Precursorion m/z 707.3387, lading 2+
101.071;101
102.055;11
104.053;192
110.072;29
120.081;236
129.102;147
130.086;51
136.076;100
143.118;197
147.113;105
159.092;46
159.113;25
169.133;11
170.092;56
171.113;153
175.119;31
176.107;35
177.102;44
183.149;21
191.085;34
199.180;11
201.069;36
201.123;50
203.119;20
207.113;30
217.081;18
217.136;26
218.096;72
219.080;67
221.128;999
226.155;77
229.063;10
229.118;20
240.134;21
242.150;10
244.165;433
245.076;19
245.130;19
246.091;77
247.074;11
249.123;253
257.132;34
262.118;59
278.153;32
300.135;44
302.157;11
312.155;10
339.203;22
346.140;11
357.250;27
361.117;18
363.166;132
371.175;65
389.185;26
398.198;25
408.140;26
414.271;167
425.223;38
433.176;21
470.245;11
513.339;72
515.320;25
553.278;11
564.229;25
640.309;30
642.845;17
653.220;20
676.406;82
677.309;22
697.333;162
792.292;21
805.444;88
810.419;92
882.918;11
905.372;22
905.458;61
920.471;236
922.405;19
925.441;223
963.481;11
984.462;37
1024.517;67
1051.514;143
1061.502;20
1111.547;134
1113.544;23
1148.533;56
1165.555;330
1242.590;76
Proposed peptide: TFNMDEYVGLPK - high
Modifications: none | Elemental formula: C64H96N14O20S | Mass error: -1.2 ppm | Explained intensity: 68% | Bond coverage: 10 of 11 | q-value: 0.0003 | Protein: Glucosamine-6-phosphate isomerase (NEMVEDRAFT_v1g180131, A7RND1) | Organism: Nematostella vectensis | Measured neutral mass: 1412.663 Da
Peak labels:
102.055 imm(E)
104.053 imm(M)
120.081 imm(F)
129.102 y1-H2O
130.086 y1-NH3
136.076 imm(Y)
143.118 internal GL-CO
147.113 y1
171.113 internal GL
217.081 internal DE-CO
218.096 internal NM-CO
219.080 internal MD-CO
221.128 a2
226.155 y2-H2O
244.165 y2
245.076 internal DE
246.091 internal NM
247.074 internal MD
249.123 b2
262.118 internal FN
346.140 b3-NH3
357.250 y3
361.117 internal NMD
363.166 b3
408.140 internal DEY
414.271 y4
513.339 y5
676.406 y6
805.444 y7
920.471 y8
1051.514 y9
1148.533 y10-NH3
1165.555 y10

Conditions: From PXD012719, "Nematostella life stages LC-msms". Source organism: Nematostella vectensis. The peptides result from digestion with trypsin. Instrument = Q Exactive. Processing: isotope clusters collapsed and converted to charge 1; other peaks left as measured.